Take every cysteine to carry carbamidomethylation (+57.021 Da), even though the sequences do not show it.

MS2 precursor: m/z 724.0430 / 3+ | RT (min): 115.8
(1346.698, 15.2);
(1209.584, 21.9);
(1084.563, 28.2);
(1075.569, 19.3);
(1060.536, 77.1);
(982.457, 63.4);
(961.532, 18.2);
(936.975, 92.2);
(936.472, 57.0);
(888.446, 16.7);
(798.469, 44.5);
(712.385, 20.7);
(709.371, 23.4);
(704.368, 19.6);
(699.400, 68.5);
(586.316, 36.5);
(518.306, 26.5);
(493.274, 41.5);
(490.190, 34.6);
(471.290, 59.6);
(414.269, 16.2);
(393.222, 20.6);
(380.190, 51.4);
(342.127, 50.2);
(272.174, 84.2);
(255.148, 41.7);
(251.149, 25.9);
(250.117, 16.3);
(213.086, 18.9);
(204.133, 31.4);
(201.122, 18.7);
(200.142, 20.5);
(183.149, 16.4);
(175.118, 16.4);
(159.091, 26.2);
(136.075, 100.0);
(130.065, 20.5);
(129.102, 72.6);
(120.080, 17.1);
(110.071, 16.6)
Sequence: IHELPGGYDINYVIDGPIGK [secure, 99%]
Mods: none | Elemental formula: C100H152N24O30 | Matched intensity: 51% | Order taken from the database: I1-H2, P5-G7, Y8-D9, P17-I18, G19-K20
Ion assignments: 136.075 -> immonium Y, 129.102 -> y1-H2O, 699.400 -> y7, 982.457 -> b9, 471.290 -> y5, 380.190 -> b3, 798.469 -> y8, 493.274 -> b4, 586.316 -> y6, 490.190 -> internal PGGYD, 204.133 -> y2, 251.149 -> b2, 1209.584 -> b11, 704.368 -> b7, 1075.569 -> y10, 961.532 -> y9, 110.071 -> immonium H, 414.269 -> y4

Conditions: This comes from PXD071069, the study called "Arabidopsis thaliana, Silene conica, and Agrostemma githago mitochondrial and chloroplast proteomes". The enzyme used for digestion was trypsin. Fragmentation by HCD; spectra measured on Q Exactive HF.